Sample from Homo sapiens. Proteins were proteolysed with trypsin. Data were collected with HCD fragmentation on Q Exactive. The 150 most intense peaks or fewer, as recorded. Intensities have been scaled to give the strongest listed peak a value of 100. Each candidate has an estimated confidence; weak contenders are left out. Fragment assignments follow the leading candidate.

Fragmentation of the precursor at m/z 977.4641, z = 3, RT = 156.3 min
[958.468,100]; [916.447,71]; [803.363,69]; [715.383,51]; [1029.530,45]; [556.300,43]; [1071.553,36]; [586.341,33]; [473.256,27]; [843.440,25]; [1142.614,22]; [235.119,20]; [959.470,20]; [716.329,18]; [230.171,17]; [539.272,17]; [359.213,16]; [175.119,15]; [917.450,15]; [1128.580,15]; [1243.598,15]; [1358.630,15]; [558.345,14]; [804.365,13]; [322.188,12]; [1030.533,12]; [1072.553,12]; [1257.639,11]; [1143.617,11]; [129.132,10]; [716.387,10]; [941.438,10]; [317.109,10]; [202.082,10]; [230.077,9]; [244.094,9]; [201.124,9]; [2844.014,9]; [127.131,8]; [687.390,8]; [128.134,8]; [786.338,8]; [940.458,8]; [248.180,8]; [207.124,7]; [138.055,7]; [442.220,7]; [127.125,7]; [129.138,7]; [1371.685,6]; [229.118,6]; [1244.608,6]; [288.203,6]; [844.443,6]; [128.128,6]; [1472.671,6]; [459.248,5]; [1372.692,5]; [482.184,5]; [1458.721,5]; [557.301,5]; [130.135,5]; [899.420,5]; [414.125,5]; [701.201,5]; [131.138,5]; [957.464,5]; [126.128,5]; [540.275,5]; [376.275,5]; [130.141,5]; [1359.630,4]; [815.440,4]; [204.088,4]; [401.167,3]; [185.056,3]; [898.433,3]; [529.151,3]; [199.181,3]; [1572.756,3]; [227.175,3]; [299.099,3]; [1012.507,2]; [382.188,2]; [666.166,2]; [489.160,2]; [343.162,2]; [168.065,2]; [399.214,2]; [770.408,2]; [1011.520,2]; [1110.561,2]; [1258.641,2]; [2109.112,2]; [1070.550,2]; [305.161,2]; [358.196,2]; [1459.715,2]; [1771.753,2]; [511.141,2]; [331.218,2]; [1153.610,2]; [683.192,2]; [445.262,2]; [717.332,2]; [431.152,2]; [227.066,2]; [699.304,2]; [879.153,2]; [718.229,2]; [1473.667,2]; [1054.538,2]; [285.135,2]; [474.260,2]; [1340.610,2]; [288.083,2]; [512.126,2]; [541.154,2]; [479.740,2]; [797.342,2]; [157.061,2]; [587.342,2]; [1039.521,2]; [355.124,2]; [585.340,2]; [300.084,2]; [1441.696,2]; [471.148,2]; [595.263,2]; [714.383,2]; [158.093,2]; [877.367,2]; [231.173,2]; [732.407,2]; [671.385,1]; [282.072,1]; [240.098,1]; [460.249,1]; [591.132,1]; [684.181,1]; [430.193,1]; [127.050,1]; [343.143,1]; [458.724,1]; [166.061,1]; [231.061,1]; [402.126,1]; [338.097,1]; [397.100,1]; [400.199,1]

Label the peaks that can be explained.
y_1 +R (175.119), y_2 +F (322.188), y_3 +H (459.248), y_4 +P (556.300), y_5 +C(+57.02) (716.329), y_6 +S (803.363), y_7 +L (916.447), y_7++ (458.724), y_8 +L (1029.530), y_9 +L (1142.614), y_10 +D (1257.639), y_11 +N (1371.685), y_12 +S (1458.721), y_13 +N (1572.756), b_1 +(+229.16)-E (359.213), b_2 +N (473.256), b_3 +L (586.341), b_4 +E (715.383), b_5 +Q (843.440), b_6 +D (958.468), b_7 +L (1071.553), b_8 +G (1128.580), b_9 +D (1243.598), b_10 +D (1358.630), b_11 +N (1472.671), y_1-NH3 (158.093), y_2-NH3 (305.161), y_3-NH3 (442.220), y_4-NH3 (539.272), y_5-NH3 (699.304), y_6-NH3 (786.338), y_7-H2O (898.433), y_7-NH3 (899.420), y_8-H2O (1011.520), y_8-NH3 (1012.507), y_12-NH3 (1441.696), b_6-H2O (940.458), b_6-NH3 (941.438), b_8-H2O (1110.561), b_10-H2O (1340.610), b_14-NH3 (1771.753), a_1 (331.218), a_2 (445.262), a_3 (558.345), a_4 (687.390), int. LL-CO (199.181), int. LS (201.124), int. NS (202.082), int. PH-CO (207.124), int. LL (227.175), int. DL (229.118), int. DN (230.077), int. DD (231.061), int. PH (235.119), int. QD (244.094), int. HF (285.135), int. GDD (288.083), int. DNS-H2O (299.099), int. DNS (317.109), int. NDL (343.162), int. PHF (382.188), int. DLGD (401.167), int. GDDN (402.126), int. SNDL (430.193), int. DNSN (431.152), int. SC(+57.02)PH (482.184), tag ion (230.171), reporter ion (126.128), reporter ion (127.125), reporter ion (127.131), reporter ion (128.128), reporter ion (128.134), reporter ion (129.132), reporter ion (129.138), reporter ion (130.135), reporter ion (130.141), reporter ion (131.138), tag ion isotope (231.173), y_3 isotope (460.249), b_2 isotope (474.260), y_4-NH3 isotope (540.275), y_4 isotope (557.301), b_3 isotope (587.342), b_4 isotope (716.387), y_5 isotope (717.332), y_6 isotope (804.365), b_5 isotope (844.443), y_7 isotope (917.450), b_6 isotope (959.470), y_8 isotope (1030.533), b_7 isotope (1072.553), y_9 isotope (1143.617), b_9 isotope (1244.608), y_10 isotope (1258.641), b_10 isotope (1359.630), y_11 isotope (1372.692), y_12 isotope (1459.715), b_11 isotope (1473.667)

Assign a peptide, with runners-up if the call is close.
(+229.16)-ENLEQDLGDDNSNDLLLSC(+57.02)PHFR, 99%

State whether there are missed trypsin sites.
No site was missed.

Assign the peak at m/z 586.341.
The ion at m/z 586.341 is b_3, corresponding to the first 3 residues (ENL), charge 1+.

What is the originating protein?
Signal-induced proliferation-associated 1-like protein 3 (SIPA1L3, O60292), residues 409 to 431.

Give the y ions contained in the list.
y1, y2, y3, y4, y5, y6, y7, y8, y9, y10, y11, y12 and y13.